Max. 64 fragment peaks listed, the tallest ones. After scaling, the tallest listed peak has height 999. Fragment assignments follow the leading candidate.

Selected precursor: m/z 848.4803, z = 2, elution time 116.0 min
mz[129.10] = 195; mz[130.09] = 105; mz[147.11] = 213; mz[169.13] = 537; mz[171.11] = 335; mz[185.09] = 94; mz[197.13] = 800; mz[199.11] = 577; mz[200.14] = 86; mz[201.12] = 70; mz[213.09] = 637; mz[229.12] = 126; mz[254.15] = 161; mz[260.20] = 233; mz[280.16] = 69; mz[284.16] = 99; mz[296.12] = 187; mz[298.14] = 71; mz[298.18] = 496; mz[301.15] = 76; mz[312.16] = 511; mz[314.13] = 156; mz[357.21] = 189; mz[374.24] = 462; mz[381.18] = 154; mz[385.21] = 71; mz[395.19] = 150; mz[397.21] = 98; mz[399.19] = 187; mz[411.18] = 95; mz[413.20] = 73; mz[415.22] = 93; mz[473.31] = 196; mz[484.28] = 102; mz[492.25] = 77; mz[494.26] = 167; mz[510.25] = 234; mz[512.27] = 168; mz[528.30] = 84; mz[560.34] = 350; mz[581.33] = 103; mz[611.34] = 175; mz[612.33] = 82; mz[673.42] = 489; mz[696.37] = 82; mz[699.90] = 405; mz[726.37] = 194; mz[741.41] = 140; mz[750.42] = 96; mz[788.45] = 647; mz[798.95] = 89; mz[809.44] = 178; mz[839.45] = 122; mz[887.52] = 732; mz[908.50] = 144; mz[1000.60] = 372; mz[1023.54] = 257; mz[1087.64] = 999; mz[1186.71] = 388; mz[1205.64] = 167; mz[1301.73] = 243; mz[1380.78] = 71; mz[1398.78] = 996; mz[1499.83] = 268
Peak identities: 147.11: y1 +K; 260.20: y2 +L; 374.24: y3 +N; 473.31: y4 +V; 560.34: y5 +S; 673.42: y6 +L; 788.45: y7 +D; 887.52: y8 +V; 1000.60: y9 +L; 1087.64: y10 +S; 1186.71: y11 +V; 1301.73: y12 +D; 1398.78: y13 +P; 699.90: y13++; 1499.83: y14 +T; 750.42: y14++; 798.95: y15++ +P; 197.13: b2 +VP; 298.18: b3 +T; 510.25: b5 +PD; 809.44: b8 +VSL; 908.50: b9 +V; 1023.54: b10 +D; 129.10: y1-H2O; 130.09: y1-NH3; 357.21: y3-NH3; 1380.78: y13-H2O; 741.41: y14-H2O++; 280.16: b3-H2O; 492.25: b5-H2O; 1205.64: b12-H2O; 169.13: a2; 171.11: internal PT-CO; 185.09: internal PD-CO; 199.11: internal PT; 201.12: internal SL; 213.09: internal PD; 229.12: internal DL; 296.12: internal TPD-H2O; 301.15: internal SVN; 312.16: internal PDV; 314.13: internal TPD; 399.19: internal PDVS; 413.20: internal TPDV; 415.22: internal DVSL; 512.27: internal PDVSL; 611.34: internal PDVSLV
Match: VPTPDVSLVDLSVNLK
Conf.: almost certain, 99%
Could also be: none found
Mods: none | Molecular formula: C76H130N18O25 | Calculated monoisotopic mass: 1694.9455 Da | Mass error: +0.4 ppm | Intensity explained: 88% | Cleavages seen: 15 of 15 | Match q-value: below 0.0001 | Organism: Helicobacter cinaedi | Neutral mass: 1694.946 Da | Order taken from the database: none

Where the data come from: Species sampled: Helicobacter cinaedi CCUG 18818 = ATCC BAA-847. Recorded for this sample: strain: ATCC BAA-847. enzyme=trypsin. These spectra were measured on Q Exactive HF.